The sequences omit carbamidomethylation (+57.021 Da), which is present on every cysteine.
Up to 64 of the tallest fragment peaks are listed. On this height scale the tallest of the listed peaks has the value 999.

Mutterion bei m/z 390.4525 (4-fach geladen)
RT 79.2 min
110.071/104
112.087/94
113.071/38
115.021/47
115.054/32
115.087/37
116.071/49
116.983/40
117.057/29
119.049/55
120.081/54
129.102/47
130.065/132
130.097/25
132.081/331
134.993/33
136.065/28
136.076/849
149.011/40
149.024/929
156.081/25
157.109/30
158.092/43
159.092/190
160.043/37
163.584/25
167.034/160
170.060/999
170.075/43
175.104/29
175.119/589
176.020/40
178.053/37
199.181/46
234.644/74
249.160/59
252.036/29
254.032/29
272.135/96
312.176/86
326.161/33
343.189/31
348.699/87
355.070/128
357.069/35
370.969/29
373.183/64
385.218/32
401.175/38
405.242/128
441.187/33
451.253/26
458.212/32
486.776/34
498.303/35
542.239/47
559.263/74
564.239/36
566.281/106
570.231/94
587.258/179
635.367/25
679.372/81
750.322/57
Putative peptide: WRDEYLLDRHR - 99%
Modified residues: none | Molecular formula: C69H103N23O19 | Mass error: +0.5 ppm | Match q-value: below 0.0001 | Protein: Uncharacterized protein (LtaPh_2830000, A0A640KL84) | Organism: Leishmania tarentolae | Precursor neutral mass: 1557.781 Da | Residues whose order the peaks leave open: W1-R2, L7-D8
Fragment assignments:
- imm H, 110.071
- imm R-NH3, 112.087
- imm Y, 136.076
- y1-H2O, 157.109
- y1-NH3, 158.092
- imm W, 159.092
- b2-NH3^2, 163.584
- y1, 175.119
- y3^2, 234.644
- internal-RD, 272.135
- y2, 312.176
- b2-NH3, 326.161
- b2, 343.189
- y5^2, 348.699
- internal-LDR, 385.218
- internal-RDE, 401.175
- y6^2, 405.242
- b3-NH3, 441.187
- y3-NH3, 451.253
- b3, 458.212
- y7^2, 486.776
- internal-LLDR, 498.303
- a4, 559.263
- internal-RDEY, 564.239
- y4-NH3, 566.281
- b4-NH3, 570.231
- b4, 587.258
- y5-NH3, 679.372
- b5, 750.322

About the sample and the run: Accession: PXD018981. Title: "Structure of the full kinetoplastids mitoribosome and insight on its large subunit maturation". The study covers Leishmania tarentolae and Trypanosoma cruzi cruzi. Proteolysis: trypsin. Recorded with HCD fragmentation (instrument: Q Exactive).